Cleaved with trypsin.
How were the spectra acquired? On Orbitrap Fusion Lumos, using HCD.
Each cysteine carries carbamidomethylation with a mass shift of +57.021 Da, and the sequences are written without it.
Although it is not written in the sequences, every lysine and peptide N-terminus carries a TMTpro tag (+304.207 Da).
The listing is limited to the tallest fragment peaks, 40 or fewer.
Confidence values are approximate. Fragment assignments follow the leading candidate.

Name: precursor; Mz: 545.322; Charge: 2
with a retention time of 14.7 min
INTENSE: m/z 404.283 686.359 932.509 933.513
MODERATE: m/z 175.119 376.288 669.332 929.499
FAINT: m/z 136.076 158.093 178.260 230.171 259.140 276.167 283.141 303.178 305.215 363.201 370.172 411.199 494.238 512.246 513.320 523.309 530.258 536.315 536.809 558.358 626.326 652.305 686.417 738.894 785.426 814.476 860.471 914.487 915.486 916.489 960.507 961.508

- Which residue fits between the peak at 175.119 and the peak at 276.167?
  Observed difference: 101.048. Matching residue: threonine (T). Residue mass: 101.048.

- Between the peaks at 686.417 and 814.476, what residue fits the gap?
  The distance between the peaks is 128.059, which fits the residue mass of glutamine (Q), 128.059.

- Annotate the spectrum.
  175.119: y_1, 276.167: y_2, 686.359: y_6, 404.283: b_1, 558.358: b_3, 686.417: b_4, 814.476: b_5, 158.093: y_1-NH3, 259.140: y_2-NH3, 669.332: y_6-NH3, 376.288: a_1, 536.315: precursor-H2O++, 536.809: precursor-NH3++, 283.141: int. PGQ, 411.199: int. PGQQ, 512.246: int. PGQQT, 305.215: whole tag

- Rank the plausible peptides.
  - VPGQQTR: high, 99%